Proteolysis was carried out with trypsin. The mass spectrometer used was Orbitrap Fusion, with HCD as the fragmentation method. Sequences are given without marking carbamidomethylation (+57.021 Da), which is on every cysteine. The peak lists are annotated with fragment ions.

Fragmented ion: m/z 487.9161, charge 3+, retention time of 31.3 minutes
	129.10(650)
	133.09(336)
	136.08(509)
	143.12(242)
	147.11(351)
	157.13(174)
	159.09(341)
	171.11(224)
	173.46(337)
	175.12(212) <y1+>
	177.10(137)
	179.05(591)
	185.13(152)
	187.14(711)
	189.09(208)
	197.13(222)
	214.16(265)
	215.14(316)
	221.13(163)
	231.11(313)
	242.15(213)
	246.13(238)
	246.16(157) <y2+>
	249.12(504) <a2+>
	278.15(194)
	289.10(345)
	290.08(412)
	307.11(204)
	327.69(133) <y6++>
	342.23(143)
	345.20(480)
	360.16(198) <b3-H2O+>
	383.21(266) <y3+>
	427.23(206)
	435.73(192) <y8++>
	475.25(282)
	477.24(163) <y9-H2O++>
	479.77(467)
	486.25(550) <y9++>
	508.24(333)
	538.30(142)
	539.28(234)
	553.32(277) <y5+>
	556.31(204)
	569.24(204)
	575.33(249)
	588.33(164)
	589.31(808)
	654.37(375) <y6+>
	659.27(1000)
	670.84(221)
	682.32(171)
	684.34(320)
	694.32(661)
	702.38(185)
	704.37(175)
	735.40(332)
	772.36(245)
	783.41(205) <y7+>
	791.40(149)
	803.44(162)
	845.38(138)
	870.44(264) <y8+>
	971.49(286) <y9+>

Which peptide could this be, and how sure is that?
EFTITSETGIHAR (prob. 0.99)